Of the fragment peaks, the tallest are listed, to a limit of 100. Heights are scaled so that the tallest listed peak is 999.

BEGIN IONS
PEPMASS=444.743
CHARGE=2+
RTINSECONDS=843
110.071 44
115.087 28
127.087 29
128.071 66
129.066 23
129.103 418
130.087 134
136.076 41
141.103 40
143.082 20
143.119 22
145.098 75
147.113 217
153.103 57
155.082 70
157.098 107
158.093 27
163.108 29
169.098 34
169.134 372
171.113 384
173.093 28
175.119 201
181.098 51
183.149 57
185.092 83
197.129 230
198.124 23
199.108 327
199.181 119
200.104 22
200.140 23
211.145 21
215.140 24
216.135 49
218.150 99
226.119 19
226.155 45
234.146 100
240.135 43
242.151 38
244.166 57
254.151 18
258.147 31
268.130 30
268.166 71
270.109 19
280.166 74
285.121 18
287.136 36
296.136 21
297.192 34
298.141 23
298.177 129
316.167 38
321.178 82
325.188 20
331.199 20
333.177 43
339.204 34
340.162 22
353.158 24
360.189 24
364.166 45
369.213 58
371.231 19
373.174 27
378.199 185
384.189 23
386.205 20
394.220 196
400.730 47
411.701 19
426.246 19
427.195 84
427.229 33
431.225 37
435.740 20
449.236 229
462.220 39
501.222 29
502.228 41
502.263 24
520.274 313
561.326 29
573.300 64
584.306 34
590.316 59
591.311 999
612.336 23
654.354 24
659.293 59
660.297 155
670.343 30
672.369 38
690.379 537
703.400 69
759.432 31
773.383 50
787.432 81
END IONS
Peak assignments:
m/z 147.113: y1 +K
m/z 234.146: y2 +S
m/z 321.178: y3 +S
m/z 378.199: y4 +G
m/z 449.236: y5 +A
m/z 520.274: y6 +A
m/z 591.311: y7 +A
m/z 690.379: y8 +V
m/z 787.432: y9 +P
m/z 394.220: y9^2+
m/z 199.108: b2 +TP
m/z 298.177: b3 +V
m/z 369.213: b4 +A
m/z 129.103: y1-H2O
m/z 130.087: y1-NH3
m/z 216.135: y2-H2O
m/z 360.189: y4-H2O
m/z 431.225: y5-H2O
m/z 502.263: y6-H2O
m/z 573.300: y7-H2O
m/z 672.369: y8-H2O
m/z 181.098: b2-H2O
m/z 280.166: b3-H2O
m/z 171.113: a2
m/z 435.740: precursor-H2O^2+
m/z 115.087: int(AA-CO)
m/z 129.066: int(AG)
m/z 143.082: int(AA)
m/z 169.134: int(PV-CO)
m/z 197.129: int(PV)
m/z 200.104: int(AAG)
m/z 242.151: int(VAA)
m/z 268.166: int(PVA)
m/z 287.136: int(AAGS)
m/z 339.204: int(PVAA)
Proposed peptide: TPVAAAGSSK - 99%
Formula: C37H65N11O14
Matched intensity: 66%
Protein: Microtubule-associated serine/threonine-protein kinase 1 (MAST1, Q9Y2H9)
Order taken from the database: none

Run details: Sample origin: Homo sapiens. Recorded for this sample: clinical group: histologically normal; time: adult; material: frontal cortex; extract: SDS-PAGE gel protein fractionation; method: gel fractionation, LTQ Orbitrap Elite; fraction: 04. The protease used was trypsin. Fragmentation method: HCD.